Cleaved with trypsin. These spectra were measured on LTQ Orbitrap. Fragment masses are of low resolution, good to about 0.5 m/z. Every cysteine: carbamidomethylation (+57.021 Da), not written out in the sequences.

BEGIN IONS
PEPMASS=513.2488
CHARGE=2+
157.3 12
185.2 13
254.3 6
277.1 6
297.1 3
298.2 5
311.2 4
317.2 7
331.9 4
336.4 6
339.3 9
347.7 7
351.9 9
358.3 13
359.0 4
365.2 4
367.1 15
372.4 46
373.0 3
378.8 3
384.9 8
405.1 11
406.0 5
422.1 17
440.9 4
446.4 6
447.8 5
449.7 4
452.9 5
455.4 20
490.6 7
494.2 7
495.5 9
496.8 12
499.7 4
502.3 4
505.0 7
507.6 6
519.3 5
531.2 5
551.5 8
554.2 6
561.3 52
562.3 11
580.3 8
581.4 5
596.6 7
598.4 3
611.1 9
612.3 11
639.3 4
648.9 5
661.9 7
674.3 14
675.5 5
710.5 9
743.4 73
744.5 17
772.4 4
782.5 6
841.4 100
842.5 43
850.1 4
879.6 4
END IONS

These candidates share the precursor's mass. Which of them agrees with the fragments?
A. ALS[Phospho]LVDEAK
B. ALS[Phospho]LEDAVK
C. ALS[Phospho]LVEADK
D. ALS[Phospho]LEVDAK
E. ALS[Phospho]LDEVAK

Which one? E, ALS[Phospho]LDEVAK. Matching b and y ions: 6 for A, 7 for B, 6 for C, 6 for D and 9 for E.

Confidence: secure
Fragment annotation: 841.4: y7, 743.4: y7-H3PO4, 561.3: y5, 372.4: y7-H3PO4^2+, 842.5: y7 iso1, 744.5: y7-H3PO4 iso1, 367.1: b4-H3PO4, 674.3: y6, 185.2: b2, 157.3: a2, 562.3: y5 iso1, 710.5: b7-H3PO4, 611.1: b6-H3PO4, 580.3: b5, 317.2: y3, 254.3: b3-H3PO4, 446.4: y4